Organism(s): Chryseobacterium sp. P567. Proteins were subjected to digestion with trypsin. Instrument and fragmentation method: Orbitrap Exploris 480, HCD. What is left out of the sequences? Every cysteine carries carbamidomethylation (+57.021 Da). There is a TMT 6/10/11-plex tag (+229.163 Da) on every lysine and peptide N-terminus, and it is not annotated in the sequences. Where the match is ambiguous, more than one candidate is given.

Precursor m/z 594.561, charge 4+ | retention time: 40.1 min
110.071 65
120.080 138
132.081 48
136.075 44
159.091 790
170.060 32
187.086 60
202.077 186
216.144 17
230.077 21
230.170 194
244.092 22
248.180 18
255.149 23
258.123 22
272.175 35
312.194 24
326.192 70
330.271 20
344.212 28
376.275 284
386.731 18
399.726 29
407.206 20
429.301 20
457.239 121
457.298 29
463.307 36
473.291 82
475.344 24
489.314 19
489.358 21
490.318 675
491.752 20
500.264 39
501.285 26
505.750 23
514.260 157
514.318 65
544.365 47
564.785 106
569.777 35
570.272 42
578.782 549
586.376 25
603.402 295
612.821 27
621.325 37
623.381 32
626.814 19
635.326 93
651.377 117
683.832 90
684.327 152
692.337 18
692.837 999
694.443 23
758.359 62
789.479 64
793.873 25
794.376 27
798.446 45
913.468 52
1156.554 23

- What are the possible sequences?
  NIGHFDNEIDMAWLNK
Confidence: very high, 99%

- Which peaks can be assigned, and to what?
  110.071 [imm(H)]; 120.080 [imm(F)]; 159.091 [imm(W)]; 230.077 [internal DN]; 230.170 [cleaved tag]; 244.092 [internal NE]; 258.123 [internal AW]; 326.192 [b4++]; 344.212 [b1+]; 376.275 [y1+]; 386.731 [y4-NH3++]; 399.726 [b5++]; 429.301 [a2+]; 457.239 [b6++]; 457.298 [b2+]; 473.291 [y2-NH3+]; 490.318 [y2+]; 505.750 [b7-NH3++]; 514.260 [b7++]; 514.318 [b3+]; 569.777 [b8-H2O++]; 570.272 [b8-NH3++]; 578.782 [b8++]; 586.376 [y3-NH3+]; 603.402 [y3+]; 623.381 [a4+]; 626.814 [b9-NH3++]; 635.326 [b9++]; 651.377 [b4+]; 683.832 [b10-H2O++]; 684.327 [b10-NH3++]; 692.837 [b10++]; 758.359 [b11++]; 789.479 [y4+]; 793.873 [b12++]; 794.376 [b12++ isotope]; 798.446 [b5+]; 913.468 [b6+]; 1156.554 [b8+]

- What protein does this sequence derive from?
  Adenosylhomocysteinase (ahcY, A0A411DIU6, Chryseobacterium indologenes), residues 303 to 318.

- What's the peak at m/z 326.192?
  The ion b4++ gives the peak at m/z 326.192; it corresponds to the first 4 residues (NIGH), charge 2+.

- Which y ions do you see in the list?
  y1, y2, y3 and y4.